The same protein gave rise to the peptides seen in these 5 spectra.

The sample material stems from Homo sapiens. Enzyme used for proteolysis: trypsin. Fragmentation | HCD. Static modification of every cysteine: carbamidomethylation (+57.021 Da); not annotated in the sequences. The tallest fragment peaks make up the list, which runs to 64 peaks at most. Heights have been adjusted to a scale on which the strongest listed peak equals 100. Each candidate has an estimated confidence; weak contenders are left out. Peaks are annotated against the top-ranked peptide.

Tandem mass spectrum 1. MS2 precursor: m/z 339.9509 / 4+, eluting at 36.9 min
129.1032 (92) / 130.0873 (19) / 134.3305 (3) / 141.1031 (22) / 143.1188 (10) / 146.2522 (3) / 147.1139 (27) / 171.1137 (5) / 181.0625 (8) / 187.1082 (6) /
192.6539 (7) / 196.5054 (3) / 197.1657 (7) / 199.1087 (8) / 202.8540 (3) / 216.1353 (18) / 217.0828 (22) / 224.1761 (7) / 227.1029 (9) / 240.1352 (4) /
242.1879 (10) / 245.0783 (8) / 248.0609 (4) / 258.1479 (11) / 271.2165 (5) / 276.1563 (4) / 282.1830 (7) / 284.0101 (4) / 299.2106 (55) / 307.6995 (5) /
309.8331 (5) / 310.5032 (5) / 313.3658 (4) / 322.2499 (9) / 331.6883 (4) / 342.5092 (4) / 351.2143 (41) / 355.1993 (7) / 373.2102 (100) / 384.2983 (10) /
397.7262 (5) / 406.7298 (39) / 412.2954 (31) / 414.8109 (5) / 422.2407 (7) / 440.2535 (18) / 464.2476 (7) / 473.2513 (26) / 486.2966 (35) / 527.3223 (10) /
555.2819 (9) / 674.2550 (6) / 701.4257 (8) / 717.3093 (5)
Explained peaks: 147.1139 (y1+ +K); 276.1563 (y2+ +E); 373.2102 (y3+ +P); 187.1082 (y3++); 486.2966 (y4+ +L); 307.6995 (y5++ +K); 701.4257 (y6+ +S); 351.2143 (y6++); 473.2513 (y8++ +DE); 242.1879 (b2+ +KL); 299.2106 (b3+ +G); 412.2954 (b4+ +L); 527.3223 (b5+ +D); 129.1032 (y1-H2O+); 130.0873 (y1-NH3+); 258.1479 (y2-H2O+); 355.1993 (y3-H2O+); 406.7298 (y7-H2O++); 464.2476 (y8-H2O++); 224.1761 (b2-H2O+); 282.1830 (b3-NH3+); 141.1031 (b3-H2O++); 271.2165 (a3+); 384.2983 (a4+); 143.1188 (internal LG-CO); 171.1137 (internal LG); 199.1087 (internal PE-CO); 216.1353 (internal SK); 217.0828 (internal ES); 227.1029 (internal PE); 245.0783 (internal DE)
Putative IDs:
1. KLGLDESKLPEK, secure

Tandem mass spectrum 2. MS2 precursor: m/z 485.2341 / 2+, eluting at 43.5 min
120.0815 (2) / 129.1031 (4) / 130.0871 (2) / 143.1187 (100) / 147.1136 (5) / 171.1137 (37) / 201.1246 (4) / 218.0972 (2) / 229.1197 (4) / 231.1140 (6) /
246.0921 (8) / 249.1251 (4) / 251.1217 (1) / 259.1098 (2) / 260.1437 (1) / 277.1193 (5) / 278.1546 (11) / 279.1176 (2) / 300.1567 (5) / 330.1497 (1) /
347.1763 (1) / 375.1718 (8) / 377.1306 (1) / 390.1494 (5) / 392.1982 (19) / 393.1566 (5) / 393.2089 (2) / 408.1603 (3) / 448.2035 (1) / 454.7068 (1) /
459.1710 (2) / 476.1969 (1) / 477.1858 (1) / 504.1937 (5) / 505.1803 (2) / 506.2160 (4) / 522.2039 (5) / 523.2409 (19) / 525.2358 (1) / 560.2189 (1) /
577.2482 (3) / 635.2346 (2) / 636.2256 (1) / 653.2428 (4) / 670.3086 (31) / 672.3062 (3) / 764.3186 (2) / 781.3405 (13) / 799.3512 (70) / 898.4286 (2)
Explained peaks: 147.1136 (y1+ +K); 278.1546 (y2+ +M); 392.1982 (y3+ +N); 523.2409 (y4+ +M); 670.3086 (y5+ +F); 799.3512 (y6+ +E); 898.4286 (y7+ +V); 171.1137 (b2+ +AV); 300.1567 (b3+ +E); 129.1031 (y1-H2O+); 130.0871 (y1-NH3+); 260.1437 (y2-H2O+); 375.1718 (y3-NH3+); 506.2160 (y4-NH3+); 781.3405 (y6-H2O+); 143.1187 (a2+); 201.1246 (internal VE-CO); 218.0972 (internal MN-CO); 229.1197 (internal VE); 246.0921 (internal MN); 249.1251 (internal EF-CO); 251.1217 (internal FM-CO); 259.1098 (internal EF-H2O); 277.1193 (internal EF); 279.1176 (internal FM); 377.1306 (internal MNM); 390.1494 (internal EFM-H2O); 408.1603 (internal EFM); 522.2039 (internal EFMN); 120.0815 (imm F)
Putative IDs:
1. AVEFMNMK, secure

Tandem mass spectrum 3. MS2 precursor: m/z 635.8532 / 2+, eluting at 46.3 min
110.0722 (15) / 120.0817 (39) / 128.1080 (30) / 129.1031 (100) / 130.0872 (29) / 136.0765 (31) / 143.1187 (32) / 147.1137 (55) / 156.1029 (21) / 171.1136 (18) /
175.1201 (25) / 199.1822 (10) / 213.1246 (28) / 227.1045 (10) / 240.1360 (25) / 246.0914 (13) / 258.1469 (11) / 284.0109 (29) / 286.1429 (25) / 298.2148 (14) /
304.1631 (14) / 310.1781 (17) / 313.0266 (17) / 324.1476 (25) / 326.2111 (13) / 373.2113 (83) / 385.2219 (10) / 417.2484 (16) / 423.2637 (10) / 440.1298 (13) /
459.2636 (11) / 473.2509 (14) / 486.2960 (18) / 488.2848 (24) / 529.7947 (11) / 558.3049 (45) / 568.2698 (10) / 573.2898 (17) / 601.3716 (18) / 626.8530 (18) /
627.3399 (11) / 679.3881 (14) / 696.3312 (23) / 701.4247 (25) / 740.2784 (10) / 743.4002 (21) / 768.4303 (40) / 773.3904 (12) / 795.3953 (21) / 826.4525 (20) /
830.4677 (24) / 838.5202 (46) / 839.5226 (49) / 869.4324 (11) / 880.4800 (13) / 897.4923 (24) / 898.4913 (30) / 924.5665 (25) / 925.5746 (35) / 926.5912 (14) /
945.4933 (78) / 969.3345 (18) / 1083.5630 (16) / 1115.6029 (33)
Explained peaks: 147.1137 (y1+ +K); 373.2113 (y3+ +PE); 486.2960 (y4+ +L); 701.4247 (y6+ +SK); 830.4677 (y7+ +E); 945.4933 (y8+ +D); 473.2509 (y8++); 529.7947 (y9++ +L); 1115.6029 (y10+ +G); 558.3049 (y10++); 156.1029 (b1+ +[Acetyl]-L); 213.1246 (b2+ +G); 326.2111 (b3+ +L); 898.4913 (b8+); 129.1031 (y1-H2O+); 130.0872 (y1-NH3+); 258.1469 (y2-H2O+); 880.4800 (b8-H2O+); 128.1080 (a1+); 298.2148 (a3+); 626.8530 (parent-H2O++); 627.3399 (parent-NH3++); 286.1429 (internal GLD)
Putative IDs:
1. [Acetyl]-LGLDESKLPEK, secure

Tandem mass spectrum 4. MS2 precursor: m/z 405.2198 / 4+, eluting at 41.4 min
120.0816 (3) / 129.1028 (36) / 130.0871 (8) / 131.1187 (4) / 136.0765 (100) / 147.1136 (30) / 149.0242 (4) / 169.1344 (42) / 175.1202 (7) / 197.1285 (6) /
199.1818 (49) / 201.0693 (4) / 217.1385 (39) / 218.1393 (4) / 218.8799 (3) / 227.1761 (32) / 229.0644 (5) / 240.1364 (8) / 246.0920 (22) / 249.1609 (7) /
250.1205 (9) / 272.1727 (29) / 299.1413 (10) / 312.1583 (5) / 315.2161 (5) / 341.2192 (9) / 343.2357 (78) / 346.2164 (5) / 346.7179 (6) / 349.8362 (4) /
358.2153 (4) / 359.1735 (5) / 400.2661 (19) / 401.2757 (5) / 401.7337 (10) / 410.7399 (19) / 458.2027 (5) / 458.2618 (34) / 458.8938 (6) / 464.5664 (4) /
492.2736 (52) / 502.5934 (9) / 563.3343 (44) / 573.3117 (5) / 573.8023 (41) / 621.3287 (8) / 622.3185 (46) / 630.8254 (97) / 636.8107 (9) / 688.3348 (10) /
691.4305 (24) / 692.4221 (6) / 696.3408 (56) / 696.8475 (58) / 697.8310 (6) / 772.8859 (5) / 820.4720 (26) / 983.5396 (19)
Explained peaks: 175.1202 (y1+ +R); 272.1727 (y2+ +P); 400.2661 (y3+ +K); 563.3343 (y4+ +Y); 691.4305 (y5+ +K); 346.2164 (y5++); 820.4720 (y6+ +E); 410.7399 (y6++); 983.5396 (y7+ +Y); 492.2736 (y7++); 573.8023 (y8++ +Y); 630.8254 (y9++ +N); 696.3408 (y10++ +M); 464.5664 (y10+++); 227.1761 (b2+ +II); 358.2153 (b3+ +M); 401.7337 (y6-H2O++); 622.3185 (y9-NH3++); 199.1818 (a2+); 246.0920 (internal MN); 359.1735 (internal IMN); 136.0765 (imm Y); 696.8475 (y10++ isotope)
Putative IDs:
1. IIMNYYEKYKPR, secure

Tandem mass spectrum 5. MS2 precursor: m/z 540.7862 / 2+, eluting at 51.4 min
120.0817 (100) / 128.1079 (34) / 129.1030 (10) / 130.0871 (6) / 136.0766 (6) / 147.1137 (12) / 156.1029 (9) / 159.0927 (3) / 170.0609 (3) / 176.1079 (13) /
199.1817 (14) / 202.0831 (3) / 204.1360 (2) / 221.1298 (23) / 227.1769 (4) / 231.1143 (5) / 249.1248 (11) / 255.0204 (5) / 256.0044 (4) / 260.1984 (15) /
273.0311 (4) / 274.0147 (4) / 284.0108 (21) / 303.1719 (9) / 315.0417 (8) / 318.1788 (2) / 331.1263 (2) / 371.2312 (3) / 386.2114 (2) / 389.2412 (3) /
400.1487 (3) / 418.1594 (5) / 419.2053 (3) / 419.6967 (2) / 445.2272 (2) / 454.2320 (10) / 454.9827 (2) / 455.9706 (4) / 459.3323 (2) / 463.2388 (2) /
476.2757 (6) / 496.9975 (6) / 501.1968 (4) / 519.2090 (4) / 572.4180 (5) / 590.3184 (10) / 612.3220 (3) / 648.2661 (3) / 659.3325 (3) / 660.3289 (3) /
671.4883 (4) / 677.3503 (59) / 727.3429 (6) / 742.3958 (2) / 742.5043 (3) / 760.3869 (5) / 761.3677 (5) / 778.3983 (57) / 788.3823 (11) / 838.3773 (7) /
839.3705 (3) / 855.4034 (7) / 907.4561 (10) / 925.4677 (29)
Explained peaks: 147.1137 (y1+ +K); 260.1984 (y2+ +I); 389.2412 (y3+ +E); 476.2757 (y4+ +S); 590.3184 (y5+ +N); 677.3503 (y6+ +S); 778.3983 (y7+ +T); 925.4677 (y8+ +F); 463.2388 (y8++); 156.1029 (b1+ +[Acetyl]-I); 303.1719 (b2+ +F); 129.1030 (y1-H2O+); 130.0871 (y1-NH3+); 371.2312 (y3-H2O+); 660.3289 (y6-NH3+); 760.3869 (y7-H2O+); 761.3677 (y7-NH3+); 907.4561 (y8-H2O+); 454.2320 (y8-H2O++); 386.2114 (b3-H2O+); 128.1079 (a1+); 202.0831 (internal SN); 221.1298 (internal FT-CO); 231.1143 (internal FT-H2O); 249.1248 (internal FT); 331.1263 (internal NSE); 418.1594 (internal SNSE); 120.0817 (imm F)
Putative IDs:
1. [Acetyl]-IFTSNSEIK, secure

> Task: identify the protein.
Probable methyltransferase-like protein 25 (METTL25, Q8N6Q8).

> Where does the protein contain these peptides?
AVEFMNMK (147-154), IFTSNSEIK (397-405), KLGLDESKLPEK (517-528), LGLDESKLPEK (518-528), IIMNYYEKYKPR (529-540).

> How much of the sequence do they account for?
41 of 603 residues covered (7%).